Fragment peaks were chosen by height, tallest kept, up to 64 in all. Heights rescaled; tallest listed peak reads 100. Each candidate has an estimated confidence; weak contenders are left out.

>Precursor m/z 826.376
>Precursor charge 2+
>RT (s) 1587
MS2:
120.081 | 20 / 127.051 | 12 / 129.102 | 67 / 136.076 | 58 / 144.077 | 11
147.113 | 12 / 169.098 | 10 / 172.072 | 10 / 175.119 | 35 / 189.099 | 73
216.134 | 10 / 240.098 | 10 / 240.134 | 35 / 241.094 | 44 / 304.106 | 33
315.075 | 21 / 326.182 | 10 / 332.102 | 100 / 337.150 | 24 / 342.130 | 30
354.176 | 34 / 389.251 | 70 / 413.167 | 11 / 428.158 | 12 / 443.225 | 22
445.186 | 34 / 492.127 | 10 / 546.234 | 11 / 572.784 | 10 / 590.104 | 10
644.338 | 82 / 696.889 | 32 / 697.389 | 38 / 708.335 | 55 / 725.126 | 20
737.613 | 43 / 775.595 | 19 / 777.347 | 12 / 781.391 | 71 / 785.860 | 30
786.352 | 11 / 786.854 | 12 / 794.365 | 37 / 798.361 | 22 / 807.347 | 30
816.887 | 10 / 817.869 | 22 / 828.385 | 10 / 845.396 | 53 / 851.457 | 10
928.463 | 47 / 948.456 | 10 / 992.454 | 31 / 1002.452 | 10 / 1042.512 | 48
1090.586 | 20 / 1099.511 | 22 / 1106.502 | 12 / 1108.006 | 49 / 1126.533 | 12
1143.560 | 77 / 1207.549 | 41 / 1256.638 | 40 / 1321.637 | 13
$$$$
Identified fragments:
mz,ion
175.119,y1
389.251,y3
708.335,y6
845.396,y7
992.454,y8
1106.502,y9
1207.549,y10
172.072,b1
332.102,b2
445.186,b3
546.234,b4
807.347,b6
644.338,y6-CH4SO
781.391,y7-CH4SO
928.463,y8-CH4SO
1042.512,y9-CH4SO
1143.560,y10-CH4SO
1256.638,y11-CH4SO
315.075,b2-NH3
428.158,b3-NH3
144.077,a1
304.106,a2
794.365,p-CH4SO^2
120.081,immonium F
Hits: {"[Carbamidomethyl]-NC[Carbamidomethyl]LTNFHGM[Oxidation]DLTR": 0.80}

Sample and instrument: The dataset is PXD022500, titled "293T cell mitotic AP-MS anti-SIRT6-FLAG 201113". Taxonomy: Homo sapiens. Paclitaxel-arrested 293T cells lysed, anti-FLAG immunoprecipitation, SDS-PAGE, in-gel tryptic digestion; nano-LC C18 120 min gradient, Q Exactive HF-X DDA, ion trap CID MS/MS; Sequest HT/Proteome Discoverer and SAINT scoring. Protein cleavage by trypsin. Fragmented using HCD.